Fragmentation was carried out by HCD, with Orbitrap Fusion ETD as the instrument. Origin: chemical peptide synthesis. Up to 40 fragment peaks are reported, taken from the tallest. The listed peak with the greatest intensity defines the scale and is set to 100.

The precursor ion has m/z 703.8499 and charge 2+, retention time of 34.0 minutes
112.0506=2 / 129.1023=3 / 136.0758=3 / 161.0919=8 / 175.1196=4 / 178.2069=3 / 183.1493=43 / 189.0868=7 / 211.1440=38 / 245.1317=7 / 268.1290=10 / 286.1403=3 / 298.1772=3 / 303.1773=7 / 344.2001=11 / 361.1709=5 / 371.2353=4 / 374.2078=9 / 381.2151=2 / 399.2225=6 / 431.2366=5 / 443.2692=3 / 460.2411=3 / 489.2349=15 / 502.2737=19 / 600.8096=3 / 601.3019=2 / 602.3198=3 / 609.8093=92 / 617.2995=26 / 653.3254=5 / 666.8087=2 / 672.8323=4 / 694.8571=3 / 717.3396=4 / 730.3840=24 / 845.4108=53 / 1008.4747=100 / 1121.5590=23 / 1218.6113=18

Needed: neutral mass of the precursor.
1405.685 Da, which is the difference m/z − 1.00728 multiplied by 2.

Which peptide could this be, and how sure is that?
* TSPLYDRLDAQGA	98%

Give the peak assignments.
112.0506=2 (unassigned) / 129.1023=3 (unassigned) / 136.0758=3 (immonium Y) / 161.0919=8 (a2) / 175.1196=4 (unassigned) / 178.2069=3 (unassigned) / 183.1493=43 (internal PL-CO) / 189.0868=7 (b2) / 211.1440=38 (internal PL) / 245.1317=7 (unassigned) / 268.1290=10 (b3-H2O) / 286.1403=3 (b3) / 298.1772=3 (internal SPL) / 303.1773=7 (unassigned) / 344.2001=11 (unassigned) / 361.1709=5 (unassigned) / 371.2353=4 (a4) / 374.2078=9 (internal PLY) / 381.2151=2 (b4-H2O) / 399.2225=6 (b4) / 431.2366=5 (unassigned) / 443.2692=3 (unassigned) / 460.2411=3 (unassigned) / 489.2349=15 (internal PLYD) / 502.2737=19 (unassigned) / 600.8096=3 (y11-H2O^2+) / 601.3019=2 (y11-NH3^2+) / 602.3198=3 (unassigned) / 609.8093=92 (y11^2+) / 617.2995=26 (unassigned) / 653.3254=5 (y12^2+) / 666.8087=2 (unassigned) / 672.8323=4 (unassigned) / 694.8571=3 (unassigned) / 717.3396=4 (unassigned) / 730.3840=24 (y7) / 845.4108=53 (y8) / 1008.4747=100 (y9) / 1121.5590=23 (y10) / 1218.6113=18 (y11)

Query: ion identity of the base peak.
m/z 1008.4747 is assigned as y9, that is, the last 9 residues (YDRLDAQGA), charge 1+.

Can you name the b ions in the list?
b2, b3 and b4.

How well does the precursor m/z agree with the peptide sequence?
The m/z should be 703.8492 in theory, so the error is +1.1 ppm.